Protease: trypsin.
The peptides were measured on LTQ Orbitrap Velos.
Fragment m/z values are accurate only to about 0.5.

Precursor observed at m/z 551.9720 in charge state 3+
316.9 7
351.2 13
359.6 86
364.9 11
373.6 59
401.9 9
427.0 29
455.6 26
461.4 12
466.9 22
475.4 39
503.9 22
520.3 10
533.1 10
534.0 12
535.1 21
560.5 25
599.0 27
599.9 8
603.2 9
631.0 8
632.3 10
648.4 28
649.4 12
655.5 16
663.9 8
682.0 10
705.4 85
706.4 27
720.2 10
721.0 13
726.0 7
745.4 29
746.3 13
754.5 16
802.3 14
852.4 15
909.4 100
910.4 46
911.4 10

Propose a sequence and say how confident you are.
* YKDQPIGFGGAFLLK | 99%

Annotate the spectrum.
316.9 b5 2+ | 373.6 b6 2+ or y3 | 401.9 b7 2+ | 427.0 y8 2+ | 455.6 y9 2+ | 475.4 b8 2+ | 503.9 b9 2+ | 520.3 y4 | 535.1 b4 | 560.5 y11 2+ | 632.3 b5 | 648.4 y6 | 649.4 y6 iso1 | 682.0 y13 2+ | 705.4 y7 | 706.4 y7 iso1 | 745.4 b6 | 746.3 b6 iso1 | 754.5 b14 2+ | 802.3 b7 | 852.4 y8 | 909.4 y9 | 910.4 y9 iso1

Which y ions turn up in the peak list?
y4, y6, y7, y8, y9, y11 and y13.

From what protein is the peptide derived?
DUF1907 domain-containing protein (BEMITA_LOCUS9657, A0A9P0F7D4), residues 200 to 214.